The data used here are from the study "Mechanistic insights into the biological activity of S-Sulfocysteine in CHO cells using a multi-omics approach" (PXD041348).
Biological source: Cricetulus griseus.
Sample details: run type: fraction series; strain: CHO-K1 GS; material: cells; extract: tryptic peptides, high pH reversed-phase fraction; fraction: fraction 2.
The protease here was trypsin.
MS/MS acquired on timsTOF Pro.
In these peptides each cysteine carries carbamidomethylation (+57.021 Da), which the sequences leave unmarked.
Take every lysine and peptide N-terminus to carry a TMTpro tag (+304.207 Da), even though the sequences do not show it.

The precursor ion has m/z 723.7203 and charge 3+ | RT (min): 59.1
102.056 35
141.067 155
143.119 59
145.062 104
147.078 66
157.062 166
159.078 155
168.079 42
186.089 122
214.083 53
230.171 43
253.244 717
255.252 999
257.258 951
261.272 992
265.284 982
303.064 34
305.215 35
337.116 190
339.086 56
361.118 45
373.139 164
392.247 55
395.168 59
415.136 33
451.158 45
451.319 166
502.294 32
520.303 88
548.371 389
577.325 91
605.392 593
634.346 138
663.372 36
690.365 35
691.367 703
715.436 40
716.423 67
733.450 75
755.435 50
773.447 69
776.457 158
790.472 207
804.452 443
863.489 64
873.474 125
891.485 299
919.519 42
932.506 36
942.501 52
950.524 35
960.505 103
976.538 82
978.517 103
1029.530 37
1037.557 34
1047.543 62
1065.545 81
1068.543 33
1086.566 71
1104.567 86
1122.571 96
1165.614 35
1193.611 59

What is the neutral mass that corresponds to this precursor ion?
Neutral mass: 2168.139 Da; formula: (m/z − 1.00728) × 3.

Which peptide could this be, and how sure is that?
1. SQGGGLSSSGAGEGQGPK, 99%

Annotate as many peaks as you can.
m/z 691.367: b5
m/z 605.392: y3
m/z 804.452: b6
m/z 548.371: y2
m/z 891.485: b7
m/z 790.472: y5
m/z 451.319: y1
m/z 776.457: a6
m/z 634.346: b4
m/z 873.474: b7-18
m/z 978.517: b8
m/z 960.505: b8-18
m/z 1122.571: b10
m/z 577.325: b3
m/z 520.303: b2
m/z 1104.567: b10-18
m/z 976.538: y7
m/z 1065.545: b9
m/z 733.450: y4
m/z 773.447: y5-17
m/z 716.423: y4-17
m/z 863.489: a7
m/z 1047.543: b9-18
m/z 1193.611: b11
m/z 392.247: b1
m/z 919.519: y6
m/z 715.436: y4-18
m/z 663.372: a5
m/z 102.056: E immonium
m/z 950.524: a8
m/z 1165.614: a11
m/z 305.215: tag ion
m/z 1037.557: a9
m/z 502.294: b2-18

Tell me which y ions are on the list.
y1, y2, y3, y4, y5, y6 and y7.

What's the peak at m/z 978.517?
Peak at m/z 978.517, assigned b8: the first 8 residues (SQGGGLSS), charge 1+.

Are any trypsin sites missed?
Count: 0.

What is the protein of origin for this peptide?
Bifunctional glutamate/proline--tRNA ligase (EPRS1, Q7SIA2), residues 991 to 1008; it is shared, with other genes numbering 1.